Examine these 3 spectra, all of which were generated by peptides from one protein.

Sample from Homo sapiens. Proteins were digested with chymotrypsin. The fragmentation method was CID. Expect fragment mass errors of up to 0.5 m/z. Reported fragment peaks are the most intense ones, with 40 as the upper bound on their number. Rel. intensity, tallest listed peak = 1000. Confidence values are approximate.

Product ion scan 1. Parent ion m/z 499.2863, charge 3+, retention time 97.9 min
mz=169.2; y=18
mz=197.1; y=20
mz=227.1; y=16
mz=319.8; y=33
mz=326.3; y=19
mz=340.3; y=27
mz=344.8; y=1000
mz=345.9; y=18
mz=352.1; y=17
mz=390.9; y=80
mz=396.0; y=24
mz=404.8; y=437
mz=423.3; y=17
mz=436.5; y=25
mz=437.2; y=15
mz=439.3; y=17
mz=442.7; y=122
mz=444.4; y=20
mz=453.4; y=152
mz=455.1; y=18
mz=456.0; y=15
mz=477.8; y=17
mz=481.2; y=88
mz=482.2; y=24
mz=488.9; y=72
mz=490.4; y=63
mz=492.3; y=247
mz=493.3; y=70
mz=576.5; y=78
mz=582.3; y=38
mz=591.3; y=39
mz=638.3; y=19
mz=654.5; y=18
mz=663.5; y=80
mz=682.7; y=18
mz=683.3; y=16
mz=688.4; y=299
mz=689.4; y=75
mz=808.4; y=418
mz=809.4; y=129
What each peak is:
ion	m/z
y_6(2+)	344.8
b_7(2+)	404.8
b_7	808.4
y_6	688.4
y_4	492.3
b_8(2+)	453.4
b_7 isotope	809.4
y_11(3+)	442.7
y_11(2+)	663.5
b_10(2+)	576.5
y_6 isotope	689.4
y_4 isotope	493.3
y_5	591.3
b_5	582.3
b_6(2+)	340.3
Likeliest peptide: LGPKWPEPVFGRL, high, 99%

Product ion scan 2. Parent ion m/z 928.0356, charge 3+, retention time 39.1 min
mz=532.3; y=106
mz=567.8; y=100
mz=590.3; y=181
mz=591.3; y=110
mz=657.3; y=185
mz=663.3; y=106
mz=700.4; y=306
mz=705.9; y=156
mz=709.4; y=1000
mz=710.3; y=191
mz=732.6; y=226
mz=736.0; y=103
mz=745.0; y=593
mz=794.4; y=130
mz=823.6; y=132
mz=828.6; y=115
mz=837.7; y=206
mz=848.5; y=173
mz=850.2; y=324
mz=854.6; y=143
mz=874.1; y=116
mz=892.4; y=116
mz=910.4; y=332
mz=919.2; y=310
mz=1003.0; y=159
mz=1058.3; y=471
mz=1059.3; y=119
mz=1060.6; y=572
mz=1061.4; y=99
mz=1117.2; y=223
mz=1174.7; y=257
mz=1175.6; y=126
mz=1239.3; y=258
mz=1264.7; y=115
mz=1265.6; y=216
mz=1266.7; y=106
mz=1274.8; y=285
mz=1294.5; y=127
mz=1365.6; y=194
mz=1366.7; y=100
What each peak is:
ion	m/z
y_12(2+)	709.4
y_13(2+)	745.0
y_18(2+)	1060.6
y_22(3+)	850.2
y_12-H2O(2+)	700.4
y_22(2+)	1274.8
y_21(2+)	1239.3
y_20(2+)	1174.7
y_19(2+)	1117.2
y_22-H2O(2+)	1265.6
b_12	1365.6
y_4	590.3
y_17(2+)	1003.0
y_14(2+)	794.4
b_11	1294.5
b_6	663.3
b_5-H2O or y_8(2+)	532.3
y_13-H2O(2+)	736.0
y_9(2+)	567.8
b_12 isotope	1366.7
Likeliest peptide: YAAEDIDEC(cam)QVAPGEAPTC(cam)DHHC(cam)H, high, 99%

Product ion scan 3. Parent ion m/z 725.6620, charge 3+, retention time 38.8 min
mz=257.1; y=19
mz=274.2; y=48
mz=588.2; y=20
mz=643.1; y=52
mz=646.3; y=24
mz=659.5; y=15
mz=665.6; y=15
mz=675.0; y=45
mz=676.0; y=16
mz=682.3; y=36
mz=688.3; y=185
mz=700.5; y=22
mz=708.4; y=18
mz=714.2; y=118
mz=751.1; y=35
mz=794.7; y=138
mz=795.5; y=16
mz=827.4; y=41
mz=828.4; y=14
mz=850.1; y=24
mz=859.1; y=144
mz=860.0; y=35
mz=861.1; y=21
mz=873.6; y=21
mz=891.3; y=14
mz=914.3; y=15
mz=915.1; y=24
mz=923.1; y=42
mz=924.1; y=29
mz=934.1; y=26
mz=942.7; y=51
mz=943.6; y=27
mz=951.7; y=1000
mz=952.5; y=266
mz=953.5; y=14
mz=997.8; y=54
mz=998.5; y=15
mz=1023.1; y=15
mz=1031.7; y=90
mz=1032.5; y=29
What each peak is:
ion	m/z
y_17(2+)	951.7
y_18(3+)	688.3
y_15(2+)	859.1
y_14(2+)	794.7
b_13-H2O(2+)	714.2
y_18(2+)	1031.7
b_18(2+)	997.8
y_11(2+)	643.1
b_2	274.2
b_12(2+)	675.0
y_16(2+)	923.1
y_7	827.4
y_13(2+)	751.1
y_12(2+)	700.5
b_16(2+)	873.6
y_7 isotope	828.4
Likeliest peptide: LC(cam)GQESTDTERAPGKDTFY, high, 99%

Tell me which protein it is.
Mannan-binding lectin serine protease 2 (MASP2, O00187).

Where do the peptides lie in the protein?
LGPKWPEPVFGRL (18-30), LCGQESTDTERAPGKDTFY (89-107), YAAEDIDECQVAPGEAPTCDHHCH (134-157).

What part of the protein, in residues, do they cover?
Of 686 residues, they cover 56 (8%).